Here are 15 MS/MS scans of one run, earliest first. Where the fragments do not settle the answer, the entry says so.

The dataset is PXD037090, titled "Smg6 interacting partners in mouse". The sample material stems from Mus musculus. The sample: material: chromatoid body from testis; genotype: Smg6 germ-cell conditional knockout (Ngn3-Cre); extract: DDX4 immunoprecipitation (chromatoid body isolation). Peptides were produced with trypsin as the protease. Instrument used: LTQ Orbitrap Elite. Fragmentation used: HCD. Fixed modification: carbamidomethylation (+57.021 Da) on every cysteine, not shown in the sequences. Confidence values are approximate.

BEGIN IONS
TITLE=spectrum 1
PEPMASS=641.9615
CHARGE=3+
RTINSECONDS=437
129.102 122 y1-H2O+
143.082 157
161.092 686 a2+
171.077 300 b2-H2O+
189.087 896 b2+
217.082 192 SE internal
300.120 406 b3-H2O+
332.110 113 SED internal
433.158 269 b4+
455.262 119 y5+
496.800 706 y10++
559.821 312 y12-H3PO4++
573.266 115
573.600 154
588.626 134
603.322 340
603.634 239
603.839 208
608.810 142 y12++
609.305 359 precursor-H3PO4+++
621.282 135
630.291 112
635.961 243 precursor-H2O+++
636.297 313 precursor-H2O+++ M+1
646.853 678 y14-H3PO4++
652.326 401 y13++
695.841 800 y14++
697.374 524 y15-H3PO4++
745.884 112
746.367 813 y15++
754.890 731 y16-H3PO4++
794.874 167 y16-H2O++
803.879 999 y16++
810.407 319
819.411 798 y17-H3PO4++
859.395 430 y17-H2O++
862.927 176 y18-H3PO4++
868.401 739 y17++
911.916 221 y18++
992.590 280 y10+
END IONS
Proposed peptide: TSEDTSSGS(ph)PPKKSPGGPK, probability 0.95
Modified residues: phosphorylation on S9
Species: Mus musculus

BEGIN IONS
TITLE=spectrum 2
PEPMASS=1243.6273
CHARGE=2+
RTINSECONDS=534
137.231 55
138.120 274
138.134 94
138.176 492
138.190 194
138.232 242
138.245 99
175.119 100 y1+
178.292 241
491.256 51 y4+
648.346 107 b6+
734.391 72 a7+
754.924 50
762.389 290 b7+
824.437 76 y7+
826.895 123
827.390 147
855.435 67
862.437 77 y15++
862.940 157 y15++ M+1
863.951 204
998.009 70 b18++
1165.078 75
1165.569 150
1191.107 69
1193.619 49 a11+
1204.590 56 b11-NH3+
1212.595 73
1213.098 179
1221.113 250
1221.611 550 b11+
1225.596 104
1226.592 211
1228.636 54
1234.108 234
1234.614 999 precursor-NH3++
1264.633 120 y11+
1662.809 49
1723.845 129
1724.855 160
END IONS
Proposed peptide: YTAGVRNPPQHPNTQPHVSTQR with an M+1 precursor, probability 0.90
Modified residues: none
Species: Mus musculus

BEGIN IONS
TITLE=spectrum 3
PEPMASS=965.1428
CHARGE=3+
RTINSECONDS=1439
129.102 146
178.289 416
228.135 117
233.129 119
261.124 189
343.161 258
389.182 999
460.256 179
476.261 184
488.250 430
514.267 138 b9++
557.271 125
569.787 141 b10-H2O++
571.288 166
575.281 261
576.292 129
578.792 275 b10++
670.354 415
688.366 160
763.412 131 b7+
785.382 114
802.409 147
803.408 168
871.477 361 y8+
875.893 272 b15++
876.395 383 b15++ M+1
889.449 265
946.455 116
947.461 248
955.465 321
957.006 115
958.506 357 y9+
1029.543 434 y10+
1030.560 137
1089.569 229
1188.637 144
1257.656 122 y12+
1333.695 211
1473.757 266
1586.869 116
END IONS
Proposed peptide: GLREGLHYTEVCGYDIASPNAGPLFR with an M+1 precursor, probability 0.90
Modified residues: only the fixed ones
Species: Mus musculus

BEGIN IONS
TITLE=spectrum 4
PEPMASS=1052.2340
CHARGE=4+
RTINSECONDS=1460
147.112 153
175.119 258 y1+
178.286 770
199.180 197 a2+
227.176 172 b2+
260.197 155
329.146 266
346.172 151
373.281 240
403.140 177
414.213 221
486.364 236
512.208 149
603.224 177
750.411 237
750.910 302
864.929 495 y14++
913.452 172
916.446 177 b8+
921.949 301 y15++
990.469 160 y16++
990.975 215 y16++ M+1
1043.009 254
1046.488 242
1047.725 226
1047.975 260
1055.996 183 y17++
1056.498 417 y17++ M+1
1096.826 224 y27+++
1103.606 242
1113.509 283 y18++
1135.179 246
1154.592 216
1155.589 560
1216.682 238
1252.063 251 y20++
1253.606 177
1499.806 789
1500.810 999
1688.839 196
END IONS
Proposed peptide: ILSACEKNPTDACQLNYDMHNPFDICAASYRPIYR with an M+2 precursor, probability 0.70 or ILSACEKN(deam)PTDACQLNYDMHNPFDICAASYRPIYR with an M+1 precursor, probability 0.10 or ILSACEKNPTDACQ(deam)LNYDMHNPFDICAASYRPIYR with an M+1 precursor, probability 0.05 or something else, probability 0.15
Species: Mus musculus

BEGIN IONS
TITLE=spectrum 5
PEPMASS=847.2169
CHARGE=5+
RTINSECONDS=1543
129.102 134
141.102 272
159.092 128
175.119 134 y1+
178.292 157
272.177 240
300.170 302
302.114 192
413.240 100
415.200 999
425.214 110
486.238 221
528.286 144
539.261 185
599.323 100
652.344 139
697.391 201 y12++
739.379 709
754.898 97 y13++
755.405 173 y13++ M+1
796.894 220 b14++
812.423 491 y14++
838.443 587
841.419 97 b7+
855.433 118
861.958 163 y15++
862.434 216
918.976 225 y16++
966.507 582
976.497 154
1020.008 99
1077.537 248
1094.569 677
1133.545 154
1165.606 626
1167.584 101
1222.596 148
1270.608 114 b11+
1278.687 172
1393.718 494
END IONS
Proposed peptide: NFLHLTDKDGEPPQMLLEDSNNVDDSVHDRFIGPLPR with an M+1 precursor, probability 0.50 or NFLHLTDKDGEPPQMLLEDSN(deam)NVDDSVHDRFIGPLPR, probability 0.30 or something else, probability 0.20
Species: Mus musculus

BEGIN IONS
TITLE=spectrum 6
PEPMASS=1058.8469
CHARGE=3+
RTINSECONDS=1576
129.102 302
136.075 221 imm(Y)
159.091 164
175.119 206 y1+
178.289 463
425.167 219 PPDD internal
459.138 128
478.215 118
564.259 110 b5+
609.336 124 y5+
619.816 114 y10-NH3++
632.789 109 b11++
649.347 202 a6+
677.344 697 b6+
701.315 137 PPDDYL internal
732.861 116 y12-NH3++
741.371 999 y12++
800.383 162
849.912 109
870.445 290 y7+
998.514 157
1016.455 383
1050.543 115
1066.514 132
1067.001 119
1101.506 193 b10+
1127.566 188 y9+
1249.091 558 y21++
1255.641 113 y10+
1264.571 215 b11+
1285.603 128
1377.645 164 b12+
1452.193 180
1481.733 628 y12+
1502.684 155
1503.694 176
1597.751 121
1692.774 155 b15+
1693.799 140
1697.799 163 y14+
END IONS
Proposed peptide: KAGCFLPPDDYLVTDPEQEKNFSFSLR with an M+1 precursor, probability 0.90
Modified residues: only the fixed ones
Species: Mus musculus

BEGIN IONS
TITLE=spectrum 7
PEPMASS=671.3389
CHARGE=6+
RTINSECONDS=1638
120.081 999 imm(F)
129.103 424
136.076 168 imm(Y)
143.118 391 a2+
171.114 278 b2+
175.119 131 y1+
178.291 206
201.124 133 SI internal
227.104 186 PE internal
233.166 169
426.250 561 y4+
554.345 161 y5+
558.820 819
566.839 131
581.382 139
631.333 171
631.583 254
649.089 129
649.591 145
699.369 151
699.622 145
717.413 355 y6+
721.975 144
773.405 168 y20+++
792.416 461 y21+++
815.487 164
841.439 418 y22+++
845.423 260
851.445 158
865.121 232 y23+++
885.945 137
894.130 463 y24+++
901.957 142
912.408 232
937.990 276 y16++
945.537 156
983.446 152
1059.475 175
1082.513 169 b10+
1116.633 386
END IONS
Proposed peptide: VASILHDDCAFLSAFGDLSKPERYNGDNVIYKPPGR with an M+1 precursor, probability 0.90
Modified residues: only the fixed ones
Species: Mus musculus

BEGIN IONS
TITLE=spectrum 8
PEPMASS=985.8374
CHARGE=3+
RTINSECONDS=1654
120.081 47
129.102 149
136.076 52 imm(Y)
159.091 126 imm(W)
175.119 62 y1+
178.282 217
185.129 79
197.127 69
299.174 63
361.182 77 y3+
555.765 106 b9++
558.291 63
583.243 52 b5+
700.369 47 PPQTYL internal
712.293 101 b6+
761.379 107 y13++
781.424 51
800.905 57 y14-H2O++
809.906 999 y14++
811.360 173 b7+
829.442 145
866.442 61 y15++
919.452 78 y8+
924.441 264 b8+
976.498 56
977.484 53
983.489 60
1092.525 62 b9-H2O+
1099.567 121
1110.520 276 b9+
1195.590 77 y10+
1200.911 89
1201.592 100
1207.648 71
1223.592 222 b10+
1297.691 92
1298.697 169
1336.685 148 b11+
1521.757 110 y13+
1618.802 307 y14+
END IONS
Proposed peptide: SQTHEEVLWLIPPQTYLSVEKDEGR with an M+1 precursor, probability 0.99
Modified residues: none
Species: Mus musculus

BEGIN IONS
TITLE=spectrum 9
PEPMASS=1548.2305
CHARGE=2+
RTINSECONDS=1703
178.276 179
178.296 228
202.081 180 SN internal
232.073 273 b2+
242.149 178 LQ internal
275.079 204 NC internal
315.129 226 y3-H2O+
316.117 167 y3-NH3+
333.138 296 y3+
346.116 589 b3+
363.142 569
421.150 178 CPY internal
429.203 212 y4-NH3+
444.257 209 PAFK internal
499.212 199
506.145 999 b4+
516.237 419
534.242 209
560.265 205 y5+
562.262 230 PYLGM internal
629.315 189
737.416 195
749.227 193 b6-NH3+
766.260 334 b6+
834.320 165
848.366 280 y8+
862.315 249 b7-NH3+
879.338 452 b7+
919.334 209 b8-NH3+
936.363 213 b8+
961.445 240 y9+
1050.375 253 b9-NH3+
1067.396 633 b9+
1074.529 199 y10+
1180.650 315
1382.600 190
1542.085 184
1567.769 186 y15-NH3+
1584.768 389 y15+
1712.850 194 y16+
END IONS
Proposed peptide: CANCPYLGMPAFKPGEQVLLSNSNLQDA with an M+1 precursor, probability 0.99
Modified residues: only the fixed ones
Species: Mus musculus

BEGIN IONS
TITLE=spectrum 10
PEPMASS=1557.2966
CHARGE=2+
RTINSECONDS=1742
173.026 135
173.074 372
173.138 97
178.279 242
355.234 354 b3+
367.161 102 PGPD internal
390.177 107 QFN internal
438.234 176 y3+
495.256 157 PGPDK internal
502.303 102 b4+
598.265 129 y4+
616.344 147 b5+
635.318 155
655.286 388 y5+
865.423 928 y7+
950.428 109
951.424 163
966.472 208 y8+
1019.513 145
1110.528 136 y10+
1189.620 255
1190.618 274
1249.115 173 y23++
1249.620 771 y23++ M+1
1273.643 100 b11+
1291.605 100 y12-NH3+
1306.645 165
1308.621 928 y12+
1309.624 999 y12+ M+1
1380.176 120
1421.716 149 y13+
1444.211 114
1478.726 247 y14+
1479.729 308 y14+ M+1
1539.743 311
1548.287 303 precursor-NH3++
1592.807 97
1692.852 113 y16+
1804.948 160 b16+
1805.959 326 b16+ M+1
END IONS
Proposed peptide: IIQFNPGPDKYFTLGLPTGSTPLGCYQK with an M+1 precursor, probability 0.99
Modified residues: only the fixed ones
Species: Mus musculus

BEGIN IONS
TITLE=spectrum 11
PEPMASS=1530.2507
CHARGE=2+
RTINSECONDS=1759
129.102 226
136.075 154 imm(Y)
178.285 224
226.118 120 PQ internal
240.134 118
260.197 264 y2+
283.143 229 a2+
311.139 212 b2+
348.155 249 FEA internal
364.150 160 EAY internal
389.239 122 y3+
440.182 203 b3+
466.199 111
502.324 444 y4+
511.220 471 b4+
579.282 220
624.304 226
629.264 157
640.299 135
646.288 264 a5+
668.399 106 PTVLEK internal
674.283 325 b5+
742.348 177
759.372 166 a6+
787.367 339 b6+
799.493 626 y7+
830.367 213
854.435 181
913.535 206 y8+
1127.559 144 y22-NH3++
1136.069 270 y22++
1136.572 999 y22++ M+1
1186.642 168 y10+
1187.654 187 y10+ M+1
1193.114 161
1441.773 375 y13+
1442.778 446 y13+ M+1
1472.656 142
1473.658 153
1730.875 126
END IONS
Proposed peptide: YFEAYLPQGTASSSNPSACLNPTVLEKI with an M+2 precursor, probability 0.85 or YFEAYLPQGTASSSN(deam)PSACLNPTVLEKI with an M+1 precursor, probability 0.05
Modified residues: only the fixed ones
Species: Mus musculus

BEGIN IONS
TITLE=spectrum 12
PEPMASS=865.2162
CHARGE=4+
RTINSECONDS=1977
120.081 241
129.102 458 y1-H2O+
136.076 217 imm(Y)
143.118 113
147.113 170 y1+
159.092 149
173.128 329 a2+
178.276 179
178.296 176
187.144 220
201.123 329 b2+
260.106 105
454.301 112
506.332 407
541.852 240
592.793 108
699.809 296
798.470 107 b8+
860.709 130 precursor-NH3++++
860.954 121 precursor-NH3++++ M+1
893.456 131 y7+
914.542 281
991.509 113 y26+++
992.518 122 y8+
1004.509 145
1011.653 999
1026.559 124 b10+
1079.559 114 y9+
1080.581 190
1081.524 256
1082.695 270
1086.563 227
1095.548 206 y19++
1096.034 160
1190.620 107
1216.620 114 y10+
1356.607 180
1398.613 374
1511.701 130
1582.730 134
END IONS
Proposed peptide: SLVGKDVVVELKNDLSICGTLHSVDQYLNIK with an M+1 precursor, probability 0.85 or something else, probability 0.15
Modified residues: only the fixed ones
Species: Mus musculus

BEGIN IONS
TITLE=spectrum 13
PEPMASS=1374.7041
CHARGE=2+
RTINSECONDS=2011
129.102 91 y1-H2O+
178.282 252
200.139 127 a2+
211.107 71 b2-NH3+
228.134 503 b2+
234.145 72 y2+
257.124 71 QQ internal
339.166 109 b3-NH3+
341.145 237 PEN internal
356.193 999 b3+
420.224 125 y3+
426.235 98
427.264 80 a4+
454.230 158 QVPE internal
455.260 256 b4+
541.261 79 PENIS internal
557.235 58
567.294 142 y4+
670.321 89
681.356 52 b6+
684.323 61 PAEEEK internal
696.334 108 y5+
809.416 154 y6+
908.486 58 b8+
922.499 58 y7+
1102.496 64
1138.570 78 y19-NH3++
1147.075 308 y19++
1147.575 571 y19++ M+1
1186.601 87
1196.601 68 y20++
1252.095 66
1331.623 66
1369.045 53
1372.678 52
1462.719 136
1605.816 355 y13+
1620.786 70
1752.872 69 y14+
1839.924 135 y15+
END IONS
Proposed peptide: VQQVPENISFPAEEEKILEFWSK with an M+1 precursor, probability 0.99
Modified residues: none
Species: Mus musculus

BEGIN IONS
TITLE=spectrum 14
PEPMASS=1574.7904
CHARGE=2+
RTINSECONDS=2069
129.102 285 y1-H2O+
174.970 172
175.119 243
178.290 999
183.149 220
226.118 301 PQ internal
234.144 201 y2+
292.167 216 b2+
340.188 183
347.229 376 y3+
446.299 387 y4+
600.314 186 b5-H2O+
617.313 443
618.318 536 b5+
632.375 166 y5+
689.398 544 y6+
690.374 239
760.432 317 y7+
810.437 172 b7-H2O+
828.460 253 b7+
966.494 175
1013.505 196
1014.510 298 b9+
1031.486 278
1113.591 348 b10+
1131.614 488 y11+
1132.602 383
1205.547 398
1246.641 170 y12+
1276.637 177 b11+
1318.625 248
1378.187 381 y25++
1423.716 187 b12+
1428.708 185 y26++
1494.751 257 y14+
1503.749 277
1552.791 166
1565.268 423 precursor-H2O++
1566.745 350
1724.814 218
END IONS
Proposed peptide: YKTPQPIGEVYFTETFDSGNLAGWVLSK with an M+1 precursor, probability 0.99
Modified residues: none
Species: Mus musculus

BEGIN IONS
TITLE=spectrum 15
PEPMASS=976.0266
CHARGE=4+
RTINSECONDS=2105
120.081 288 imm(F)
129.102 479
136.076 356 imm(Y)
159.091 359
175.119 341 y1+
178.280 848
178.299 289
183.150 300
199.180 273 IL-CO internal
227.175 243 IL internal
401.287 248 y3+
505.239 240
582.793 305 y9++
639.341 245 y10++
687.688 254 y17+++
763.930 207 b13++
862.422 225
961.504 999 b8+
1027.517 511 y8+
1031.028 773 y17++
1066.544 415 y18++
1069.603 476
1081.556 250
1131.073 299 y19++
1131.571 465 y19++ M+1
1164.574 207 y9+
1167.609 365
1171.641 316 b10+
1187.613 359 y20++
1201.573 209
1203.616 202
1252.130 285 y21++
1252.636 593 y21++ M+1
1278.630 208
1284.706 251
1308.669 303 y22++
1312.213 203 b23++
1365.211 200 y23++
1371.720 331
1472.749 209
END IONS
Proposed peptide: SREIFLSQPILLELEAPLKICGDIHGQYYDLLR with an M+1 precursor, probability 0.90
Modified residues: only the fixed ones